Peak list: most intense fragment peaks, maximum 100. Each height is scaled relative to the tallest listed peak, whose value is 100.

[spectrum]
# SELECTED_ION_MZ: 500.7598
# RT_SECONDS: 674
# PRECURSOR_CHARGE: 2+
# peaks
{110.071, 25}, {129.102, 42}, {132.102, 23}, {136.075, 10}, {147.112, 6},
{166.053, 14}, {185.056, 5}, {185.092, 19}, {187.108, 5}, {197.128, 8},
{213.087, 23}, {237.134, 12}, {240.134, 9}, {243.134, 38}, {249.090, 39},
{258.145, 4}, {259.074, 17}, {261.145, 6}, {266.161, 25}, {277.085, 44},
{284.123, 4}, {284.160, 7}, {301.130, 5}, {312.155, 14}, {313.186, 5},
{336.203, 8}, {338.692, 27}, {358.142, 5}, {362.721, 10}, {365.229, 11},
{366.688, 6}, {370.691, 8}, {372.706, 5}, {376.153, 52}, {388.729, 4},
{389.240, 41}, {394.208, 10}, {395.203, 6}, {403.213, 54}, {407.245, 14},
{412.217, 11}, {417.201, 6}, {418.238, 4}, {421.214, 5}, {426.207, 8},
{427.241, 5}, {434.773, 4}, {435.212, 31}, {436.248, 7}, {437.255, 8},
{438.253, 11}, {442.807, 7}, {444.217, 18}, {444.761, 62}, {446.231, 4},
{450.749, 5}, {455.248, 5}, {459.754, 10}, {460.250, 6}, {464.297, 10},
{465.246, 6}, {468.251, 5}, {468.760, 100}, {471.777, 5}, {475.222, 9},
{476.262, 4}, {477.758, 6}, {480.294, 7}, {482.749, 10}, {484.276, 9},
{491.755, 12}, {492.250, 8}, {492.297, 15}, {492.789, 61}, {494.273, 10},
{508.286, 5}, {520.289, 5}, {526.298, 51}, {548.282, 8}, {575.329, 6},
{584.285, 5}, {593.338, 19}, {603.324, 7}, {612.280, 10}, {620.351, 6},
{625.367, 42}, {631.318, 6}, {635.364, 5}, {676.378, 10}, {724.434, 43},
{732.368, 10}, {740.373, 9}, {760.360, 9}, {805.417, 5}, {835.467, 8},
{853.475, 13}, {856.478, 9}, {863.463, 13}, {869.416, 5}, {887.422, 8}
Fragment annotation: y1 +L (132.10) | y2 +E (261.15) | y3 +K (389.24) | y4 +H (526.30) | y5 +V (625.37) | y5++ (313.19) | y6 +V (724.43) | y6++ (362.72) | y7 +E (853.48) | y7++ (427.24) | b2 +M[+15.9949]E (277.09) | b3 +V (376.15) | b4 +V (475.22) | b5 +H (612.28) | b6 +K (740.37) | b6++ (370.69) | b7 +E (869.42) | b7++ (435.21) | y2-H2O (243.13) | y4-H2O (508.29) | y7-H2O (835.47) | y7-H2O++ (418.24) | b2-CH4SO (213.09) | b2-H2O (259.07) | b3-CH4SO (312.16) | b3-H2O (358.14) | b5-CH4SO (548.28) | b6-CH4SO (676.38) | b7-CH4SO (805.42) | b7-H2O++ (426.21) | a2 (249.09) | a5 (584.29) | p-CH4SO++ (468.76) | p-H2O++ (491.76) | p-NH3++ (492.25) | internal VVH (336.20) | internal VHK (365.23) | internal HKE (395.20) | internal VVHK (464.30) | internal EVVH (465.25) | internal VHKE (494.27) | imm. H (110.07)
Possible peptides: {"M[+15.9949]EVVHKEL": 0.99}
Mods: oxidation on M1
Elemental formula: C43H73N11O14S
Error: -0.9 ppm
Backbone bonds with an ion: 7 of 7
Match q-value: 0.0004
Neutral mass: 999.505 Da
Order not shown by the fragments: none

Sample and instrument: Sample origin: Homo sapiens. Conditions of this sample: strain: LP-1; material: cell line MHC class I immunopeptides; extract: 20% acetonitrile C18 elution. No enzymatic digestion preceded the measurement of these peptides. The fragmentation method was HCD, and the measurements were made on Q Exactive.